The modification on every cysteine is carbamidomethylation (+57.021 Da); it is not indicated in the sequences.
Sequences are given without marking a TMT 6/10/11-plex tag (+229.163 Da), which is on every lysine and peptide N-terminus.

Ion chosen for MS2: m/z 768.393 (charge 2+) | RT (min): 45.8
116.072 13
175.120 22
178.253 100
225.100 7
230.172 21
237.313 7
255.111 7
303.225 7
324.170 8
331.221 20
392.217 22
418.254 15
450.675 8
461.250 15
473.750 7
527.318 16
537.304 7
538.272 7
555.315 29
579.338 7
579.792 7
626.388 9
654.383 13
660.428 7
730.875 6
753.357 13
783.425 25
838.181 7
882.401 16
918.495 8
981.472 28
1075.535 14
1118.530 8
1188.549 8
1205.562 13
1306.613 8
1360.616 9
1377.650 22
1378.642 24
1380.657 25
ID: TSHVEYETANR, probability 99%
Mods: only the fixed ones | Source protein: Elongation factor Tu (tuf, B8G1W4) | Residues: 65-75 | Residues whose order the peaks leave open: T8-N10
Peak annotations: [(175.12, "y1"), (461.25, "y4"), (753.36, "y6"), (882.40, "y7"), (981.47, "y8"), (1118.53, "y9"), (1205.56, "y10"), (331.22, "b1"), (418.25, "b2"), (555.32, "b3"), (654.38, "b4"), (783.43, "b5"), (392.22, "b5 2+"), (473.75, "b6 2+"), (1075.54, "b7"), (538.27, "b7 2+"), (537.30, "b3-H2O"), (579.79, "b8-H2O 2+"), (303.23, "a1"), (527.32, "a3"), (626.39, "a4"), (225.10, "int(SH)"), (324.17, "int(SHV)"), (230.17, "tag ion")]

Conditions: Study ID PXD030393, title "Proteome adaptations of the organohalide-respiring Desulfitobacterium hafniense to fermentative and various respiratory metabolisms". Origin (species): Desulfitobacterium hafniense DCB-2. Experimental condition: strain: DCB-2; material: cells; extract: OFF-Gel peptide fraction; fraction: 04. The peptides result from digestion with trypsin. Spectra were recorded on Orbitrap Fusion Lumos using HCD fragmentation.